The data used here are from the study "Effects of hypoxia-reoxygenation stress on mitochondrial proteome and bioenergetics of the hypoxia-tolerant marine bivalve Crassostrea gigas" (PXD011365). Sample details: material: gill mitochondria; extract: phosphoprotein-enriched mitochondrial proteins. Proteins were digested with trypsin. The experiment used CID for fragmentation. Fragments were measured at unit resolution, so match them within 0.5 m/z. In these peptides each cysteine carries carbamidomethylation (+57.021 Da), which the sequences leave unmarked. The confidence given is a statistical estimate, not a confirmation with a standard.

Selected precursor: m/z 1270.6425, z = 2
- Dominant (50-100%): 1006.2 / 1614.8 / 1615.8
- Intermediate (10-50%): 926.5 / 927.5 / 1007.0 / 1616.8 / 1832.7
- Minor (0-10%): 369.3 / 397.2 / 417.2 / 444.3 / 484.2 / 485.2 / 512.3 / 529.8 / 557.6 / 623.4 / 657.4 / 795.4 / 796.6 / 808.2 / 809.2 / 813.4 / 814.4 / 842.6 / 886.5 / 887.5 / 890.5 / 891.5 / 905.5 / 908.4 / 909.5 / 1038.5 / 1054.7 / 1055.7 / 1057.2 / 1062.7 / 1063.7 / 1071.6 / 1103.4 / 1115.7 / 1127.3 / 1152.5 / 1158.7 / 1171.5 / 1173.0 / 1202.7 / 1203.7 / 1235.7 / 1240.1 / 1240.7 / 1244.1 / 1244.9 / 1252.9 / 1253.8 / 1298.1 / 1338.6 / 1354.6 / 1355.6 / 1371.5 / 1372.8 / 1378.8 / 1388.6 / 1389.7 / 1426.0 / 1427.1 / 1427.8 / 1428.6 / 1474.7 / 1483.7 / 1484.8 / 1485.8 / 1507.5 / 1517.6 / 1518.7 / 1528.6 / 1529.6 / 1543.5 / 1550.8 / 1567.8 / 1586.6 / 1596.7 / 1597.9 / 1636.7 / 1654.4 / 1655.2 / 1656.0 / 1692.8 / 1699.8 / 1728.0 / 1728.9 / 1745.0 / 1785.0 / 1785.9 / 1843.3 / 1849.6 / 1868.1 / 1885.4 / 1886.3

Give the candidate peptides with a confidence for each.
1. SSIEIPEGIPEGESCIWVISLPK: 0.90

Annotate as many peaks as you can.
y(4) at 444.3; b(5)-H2O at 512.3; b(8)-H2O at 795.4; b(8)-H2O 13C at 796.6; b(8) at 813.4; b(8) 13C at 814.4; y(7) at 842.6; b(9)-H2O at 908.4; b(9)-H2O 13C at 909.5; b(9) at 926.5; b(9) 13C at 927.5; y(18)++ at 1006.2; y(19)++ at 1062.7; b(11) at 1152.5; y(10) at 1202.7; y(10) 13C at 1203.7; b(13) at 1338.6; y(12) at 1388.6; y(12) 13C at 1389.7; b(15)-H2O at 1567.8; y(14)-NH3 at 1597.9; y(14) at 1614.8; y(14) 13C at 1615.8; y(15) at 1728.0; y(15) 13C at 1728.9; y(16) at 1785.0; y(16) 13C at 1785.9

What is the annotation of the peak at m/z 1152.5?
The identity of the m/z 1152.5 peak is b(11): the first 11 residues (SSIEIPEGIPE), charge 1+.